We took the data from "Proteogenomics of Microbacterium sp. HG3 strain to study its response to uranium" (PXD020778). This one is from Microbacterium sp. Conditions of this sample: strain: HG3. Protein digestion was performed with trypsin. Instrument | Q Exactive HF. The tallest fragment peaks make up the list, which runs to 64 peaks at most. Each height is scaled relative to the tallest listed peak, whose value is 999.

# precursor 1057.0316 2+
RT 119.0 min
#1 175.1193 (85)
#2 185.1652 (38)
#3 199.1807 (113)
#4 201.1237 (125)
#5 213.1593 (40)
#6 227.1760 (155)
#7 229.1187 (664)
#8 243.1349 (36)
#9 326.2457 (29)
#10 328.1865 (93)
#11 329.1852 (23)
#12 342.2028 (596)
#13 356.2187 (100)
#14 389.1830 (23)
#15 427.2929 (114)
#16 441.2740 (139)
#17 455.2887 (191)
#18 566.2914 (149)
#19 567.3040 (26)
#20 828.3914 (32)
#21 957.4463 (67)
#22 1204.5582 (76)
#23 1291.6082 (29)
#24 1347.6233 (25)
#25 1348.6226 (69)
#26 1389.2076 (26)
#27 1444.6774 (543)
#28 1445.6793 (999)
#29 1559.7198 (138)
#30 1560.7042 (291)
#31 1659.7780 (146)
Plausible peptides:
- VELLVDPGSFVEFDEYVR - 99%
Modified residues: none
Monoisotopic mass: 2112.0415 Da
Observed mass: 2112.049 Da
Annotated peaks:
#1 175.1193 (85) = y1
#2 185.1652 (38) = int(LV-CO)
#3 199.1807 (113) = int(LL-CO)
#4 201.1237 (125) = a2
#5 213.1593 (40) = int(LV)
#6 227.1760 (155) = int(LL)
#7 229.1187 (664) = b2
#8 243.1349 (36) = int(EL)
#9 326.2457 (29) = int(LLV)
#10 328.1865 (93) = int(LVD)
#11 329.1852 (23) = unassigned
#12 342.2028 (596) = b3
#13 356.2187 (100) = int(ELL)
#14 389.1830 (23) = int(PGSF)
#15 427.2929 (114) = a4
#16 441.2740 (139) = int(LLVD)
#17 455.2887 (191) = b4
#18 566.2914 (149) = y4
#19 567.3040 (26) = unassigned
#20 828.3914 (32) = y6
#21 957.4463 (67) = unassigned
#22 1204.5582 (76) = unassigned
#23 1291.6082 (29) = unassigned
#24 1347.6233 (25) = y11
#25 1348.6226 (69) = unassigned
#26 1389.2076 (26) = unassigned
#27 1444.6774 (543) = y12
#28 1445.6793 (999) = unassigned
#29 1559.7198 (138) = unassigned
#30 1560.7042 (291) = unassigned
#31 1659.7780 (146) = unassigned